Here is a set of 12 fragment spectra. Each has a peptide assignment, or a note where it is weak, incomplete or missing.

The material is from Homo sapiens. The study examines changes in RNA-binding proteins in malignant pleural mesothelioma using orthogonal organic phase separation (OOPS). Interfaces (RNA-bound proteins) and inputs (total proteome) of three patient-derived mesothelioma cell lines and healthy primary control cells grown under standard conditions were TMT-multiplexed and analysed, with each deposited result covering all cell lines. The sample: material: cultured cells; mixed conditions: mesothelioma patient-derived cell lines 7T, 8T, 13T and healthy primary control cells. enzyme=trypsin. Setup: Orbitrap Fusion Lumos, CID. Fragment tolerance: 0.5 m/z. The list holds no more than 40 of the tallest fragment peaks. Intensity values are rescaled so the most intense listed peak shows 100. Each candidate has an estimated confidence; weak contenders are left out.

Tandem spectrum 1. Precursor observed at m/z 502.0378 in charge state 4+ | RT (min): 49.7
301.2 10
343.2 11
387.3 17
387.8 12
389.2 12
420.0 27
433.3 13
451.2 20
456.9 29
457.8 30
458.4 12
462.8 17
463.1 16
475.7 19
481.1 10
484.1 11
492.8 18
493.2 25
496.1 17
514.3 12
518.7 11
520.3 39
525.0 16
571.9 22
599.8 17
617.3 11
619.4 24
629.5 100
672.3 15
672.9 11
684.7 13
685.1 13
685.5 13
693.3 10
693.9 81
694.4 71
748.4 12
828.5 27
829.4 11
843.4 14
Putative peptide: (tmtpro)-QSVEN(deam)DIHGLRK(tmtpro)
Estimated probability: 98%
Chemical formula: C74[13C]14H147N21[15N]4O27
Explained intensity: 41%
Order not fixed by the main ion series: H8-R11
Assigned peaks: [(433.3, "b(1)"), (451.2, "y(1)"), (457.8, "y(5) 2+"), (514.3, "y(6) 2+"), (520.3, "b(2)"), (571.9, "y(7) 2+"), (619.4, "b(3)"), (629.5, "y(8) 2+"), (693.9, "y(9) 2+"), (748.4, "b(4)")]

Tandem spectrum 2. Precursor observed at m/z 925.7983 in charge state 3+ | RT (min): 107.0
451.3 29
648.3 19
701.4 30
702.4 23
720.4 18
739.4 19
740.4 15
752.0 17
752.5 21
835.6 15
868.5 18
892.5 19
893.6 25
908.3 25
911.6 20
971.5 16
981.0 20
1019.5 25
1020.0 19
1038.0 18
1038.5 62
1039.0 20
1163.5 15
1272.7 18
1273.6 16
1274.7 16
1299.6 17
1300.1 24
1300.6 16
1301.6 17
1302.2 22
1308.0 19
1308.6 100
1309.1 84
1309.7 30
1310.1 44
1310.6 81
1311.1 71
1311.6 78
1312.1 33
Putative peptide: no reliable match

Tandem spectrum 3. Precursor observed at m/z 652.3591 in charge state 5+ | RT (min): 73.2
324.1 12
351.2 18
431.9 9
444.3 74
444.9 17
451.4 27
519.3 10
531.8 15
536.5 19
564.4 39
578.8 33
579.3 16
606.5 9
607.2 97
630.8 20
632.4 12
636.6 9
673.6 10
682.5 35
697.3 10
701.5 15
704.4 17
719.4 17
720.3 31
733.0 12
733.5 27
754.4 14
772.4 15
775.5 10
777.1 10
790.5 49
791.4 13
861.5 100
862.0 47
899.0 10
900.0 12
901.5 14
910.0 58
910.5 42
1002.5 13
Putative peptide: (tmtpro)-GPK(tmtpro)MDIDAPDVDVHGPDWHLK(tmtpro) with an M+3 precursor
Estimated probability: 90%
Chemical formula: C128[13C]21H231N31[15N]6O41S
Explained intensity: 57%
Order not fixed by the main ion series: G1-D7, D12-H14, G15-P16
Assigned peaks: [(351.2, "y(3) 2+"), (444.3, "y(4) 2+"), (451.4, "y(1)"), (536.5, "y(11) 3+"), (564.4, "y(2)"), (578.8, "y(7) 2+"), (607.2, "y(13) 3+"), (630.8, "y(14) 3+"), (701.5, "y(3)"), (754.4, "y(10) 2+"), (790.5, "b(17) 3+"), (861.5, "y(12) 2+"), (910.0, "y(13) 2+"), (1002.5, "y(5)")]

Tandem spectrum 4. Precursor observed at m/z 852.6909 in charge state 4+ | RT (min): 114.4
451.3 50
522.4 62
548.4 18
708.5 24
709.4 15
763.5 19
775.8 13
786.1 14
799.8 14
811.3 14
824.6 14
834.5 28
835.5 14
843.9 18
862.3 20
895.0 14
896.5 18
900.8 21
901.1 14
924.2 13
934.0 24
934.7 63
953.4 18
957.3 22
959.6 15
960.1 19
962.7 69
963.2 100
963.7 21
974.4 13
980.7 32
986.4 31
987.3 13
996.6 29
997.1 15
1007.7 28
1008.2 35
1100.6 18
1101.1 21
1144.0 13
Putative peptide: (tmtpro)-SGPFGQIFRPDN(deam)FVFGQSGAGNNWAK(tmtpro)
Estimated probability: 70%
Other possibilities: (tmtpro)-SGPFGQIFRPDNFVFGQ(deam)SGAGNNWAK(tmtpro) (5%); other (25%)
Assigned peaks for the first candidate: [(451.3, "y(1)"), (522.4, "y(2)"), (708.5, "y(3)"), (934.7, "b(14) 2+"), (1008.2, "b(15) 2+"), (1100.6, "b(17) 2+"), (1144.0, "b(18) 2+")]

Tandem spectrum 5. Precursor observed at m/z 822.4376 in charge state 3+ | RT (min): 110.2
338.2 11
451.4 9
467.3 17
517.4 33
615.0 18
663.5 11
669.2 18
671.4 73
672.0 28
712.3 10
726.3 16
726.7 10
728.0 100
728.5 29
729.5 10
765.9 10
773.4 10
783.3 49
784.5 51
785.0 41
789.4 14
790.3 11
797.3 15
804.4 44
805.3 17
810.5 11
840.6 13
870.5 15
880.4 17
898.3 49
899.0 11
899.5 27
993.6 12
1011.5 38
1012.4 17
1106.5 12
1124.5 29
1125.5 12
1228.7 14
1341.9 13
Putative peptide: (tmtpro)-LVPLLDTGDIIIDGGN(deam)SEYR
Estimated probability: 90%
Chemical formula: C103[13C]7H178N24[15N]2O37
Explained intensity: 69%
Order not fixed by the main ion series: L1-V2, P3-L5, D6-D9, N16-S17, Y19-R20
Assigned peaks: [(338.2, "y(2)"), (467.3, "y(3)"), (517.4, "b(2)"), (615.0, "b(9) 2+"), (669.2, "y(5)"), (671.4, "b(10) 2+"), (726.3, "y(6)"), (728.0, "b(11) 2+"), (783.3, "y(7)"), (784.5, "b(12) 2+"), (804.4, "y(15)-H2O 2+"), (840.6, "b(5)"), (880.4, "y(8)-H2O"), (898.3, "y(8)"), (899.0, "b(15) 2+"), (1011.5, "y(9)"), (1012.4, "y(9) 13C"), (1106.5, "y(10)-H2O"), (1124.5, "y(10)"), (1125.5, "y(10) 13C"), (1228.7, "b(9)"), (1341.9, "b(10)")]

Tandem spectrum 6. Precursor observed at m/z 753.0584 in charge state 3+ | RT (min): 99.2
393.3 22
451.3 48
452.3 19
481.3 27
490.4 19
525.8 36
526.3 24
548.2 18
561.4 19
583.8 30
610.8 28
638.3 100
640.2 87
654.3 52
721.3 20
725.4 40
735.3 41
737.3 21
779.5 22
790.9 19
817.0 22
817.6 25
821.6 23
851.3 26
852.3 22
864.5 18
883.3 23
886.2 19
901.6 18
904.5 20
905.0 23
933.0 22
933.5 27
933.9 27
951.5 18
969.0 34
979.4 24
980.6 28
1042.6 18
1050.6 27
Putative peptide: (tmtpro)-VFEVSLADLQN(deam)DEVAFR
Estimated probability: 40%
Other possibilities: other (60%)
Assigned peaks: [(393.3, "y(3)"), (490.4, "y(8) 2+"), (525.8, "b(7) 2+"), (640.2, "y(11) 2+ or b(9) 2+"), (779.5, "b(4)"), (851.3, "y(7)"), (933.5, "b(14) 2+"), (951.5, "a(6)"), (969.0, "b(15) 2+"), (979.4, "y(8)"), (1050.6, "b(7)")]

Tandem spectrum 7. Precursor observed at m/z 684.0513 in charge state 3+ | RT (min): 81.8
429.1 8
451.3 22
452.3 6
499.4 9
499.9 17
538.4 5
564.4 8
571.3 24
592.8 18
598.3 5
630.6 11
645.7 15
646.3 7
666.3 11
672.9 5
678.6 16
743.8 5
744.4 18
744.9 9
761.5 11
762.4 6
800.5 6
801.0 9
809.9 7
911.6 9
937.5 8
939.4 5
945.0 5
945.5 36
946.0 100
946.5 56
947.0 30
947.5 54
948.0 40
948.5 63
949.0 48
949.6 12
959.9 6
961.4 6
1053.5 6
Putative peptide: no confident match

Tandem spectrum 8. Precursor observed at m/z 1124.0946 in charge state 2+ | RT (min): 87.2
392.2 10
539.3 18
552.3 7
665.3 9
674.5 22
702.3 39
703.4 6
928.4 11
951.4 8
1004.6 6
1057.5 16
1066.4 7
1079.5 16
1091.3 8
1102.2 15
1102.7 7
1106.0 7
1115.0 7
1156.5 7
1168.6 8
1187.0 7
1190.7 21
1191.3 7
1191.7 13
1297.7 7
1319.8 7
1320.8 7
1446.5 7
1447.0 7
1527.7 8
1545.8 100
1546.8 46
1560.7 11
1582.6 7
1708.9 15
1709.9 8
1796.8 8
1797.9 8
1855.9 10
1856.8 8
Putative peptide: no reliable match

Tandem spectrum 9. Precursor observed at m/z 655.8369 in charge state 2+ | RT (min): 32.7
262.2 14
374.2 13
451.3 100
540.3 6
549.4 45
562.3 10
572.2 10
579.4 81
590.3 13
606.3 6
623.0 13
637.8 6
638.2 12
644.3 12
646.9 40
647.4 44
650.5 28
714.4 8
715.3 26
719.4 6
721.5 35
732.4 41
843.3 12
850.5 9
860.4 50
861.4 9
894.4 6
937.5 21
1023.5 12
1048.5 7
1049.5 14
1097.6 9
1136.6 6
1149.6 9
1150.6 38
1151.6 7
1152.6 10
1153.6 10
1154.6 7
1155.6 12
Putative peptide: NVC(cam)SEAAQK(tmtpro)
Estimated probability: 99%
Chemical formula: C47[13C]7H92N14[15N]2O19S
Explained intensity: 71%
Order not fixed by the main ion series: N1-V2
Assigned peaks: [(374.2, "b(3)"), (451.3, "y(1)"), (540.3, "y(7)-H2O 2+"), (549.4, "y(7) 2+"), (562.3, "a(5)"), (572.2, "b(5)-H2O"), (579.4, "y(2)"), (590.3, "b(5)"), (644.3, "b(6)-NH3"), (646.9, "parent-H2O 2+"), (650.5, "y(3)"), (714.4, "b(7)-H2O"), (715.3, "b(7)-NH3"), (721.5, "y(4)"), (732.4, "b(7)"), (843.3, "b(8)-NH3"), (850.5, "y(5)"), (860.4, "b(8)"), (861.4, "b(8) 13C"), (937.5, "y(6)"), (1097.6, "y(7)")]

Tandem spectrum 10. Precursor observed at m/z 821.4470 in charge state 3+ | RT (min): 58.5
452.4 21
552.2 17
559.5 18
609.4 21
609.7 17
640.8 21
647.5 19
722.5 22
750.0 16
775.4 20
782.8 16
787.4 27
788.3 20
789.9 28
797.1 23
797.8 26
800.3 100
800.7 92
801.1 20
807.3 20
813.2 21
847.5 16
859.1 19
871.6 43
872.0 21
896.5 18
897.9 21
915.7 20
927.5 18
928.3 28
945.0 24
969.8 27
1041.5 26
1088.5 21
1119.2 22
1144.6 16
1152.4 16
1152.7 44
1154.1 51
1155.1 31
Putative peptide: (tmtpro)-EIVHIQAGQC(cam)GN(deam)QIGTK(tmtpro)
Estimated probability: 50%
Other possibilities: other (50%)
Assigned peaks: [(552.2, "y(2)"), (609.4, "y(3)"), (640.8, "b(9) 2+"), (722.5, "y(4)"), (807.3, "b(12) 2+"), (896.5, "b(5)"), (927.5, "b(14) 2+"), (1152.7, "b(8)")]

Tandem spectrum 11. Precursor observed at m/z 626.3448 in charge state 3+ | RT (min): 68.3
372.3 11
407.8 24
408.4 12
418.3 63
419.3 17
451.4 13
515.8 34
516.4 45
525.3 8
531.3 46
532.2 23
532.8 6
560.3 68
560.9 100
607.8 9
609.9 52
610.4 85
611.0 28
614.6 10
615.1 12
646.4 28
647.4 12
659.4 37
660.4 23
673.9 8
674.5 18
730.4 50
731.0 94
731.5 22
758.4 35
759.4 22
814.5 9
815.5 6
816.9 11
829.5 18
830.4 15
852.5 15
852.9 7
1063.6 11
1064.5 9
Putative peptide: (tmtpro)-VNQPASFAVQLN(deam)GAR
Estimated probability: 95%
Chemical formula: C76[13C]7H134N22[15N]2O25
Explained intensity: 53%
Order not fixed by the main ion series: V1-Q3, N12-G13
Assigned peaks: [(372.3, "b(4) 2+"), (407.8, "b(5) 2+"), (418.3, "y(4)"), (419.3, "y(4) 13C"), (451.4, "b(6) 2+"), (515.8, "b(7)-H2O 2+"), (531.3, "y(5)"), (560.3, "b(8) 2+"), (609.9, "b(9) 2+"), (646.4, "b(3)"), (647.4, "b(3) 13C"), (659.4, "y(6)"), (673.9, "b(10) 2+"), (730.4, "b(11) 2+"), (758.4, "y(7)"), (759.4, "y(7) 13C"), (814.5, "b(5)"), (816.9, "b(13) 2+"), (829.5, "y(8)"), (852.5, "b(14) 2+"), (1063.6, "y(10)"), (1064.5, "y(10) 13C")]

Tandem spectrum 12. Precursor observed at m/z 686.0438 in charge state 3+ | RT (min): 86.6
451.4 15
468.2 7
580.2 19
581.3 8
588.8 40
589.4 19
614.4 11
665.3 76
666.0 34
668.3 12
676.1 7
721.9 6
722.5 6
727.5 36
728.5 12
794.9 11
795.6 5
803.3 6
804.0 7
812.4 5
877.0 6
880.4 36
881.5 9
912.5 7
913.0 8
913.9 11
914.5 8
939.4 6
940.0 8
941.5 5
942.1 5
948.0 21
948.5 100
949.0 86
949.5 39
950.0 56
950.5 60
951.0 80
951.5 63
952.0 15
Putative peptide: no reliable match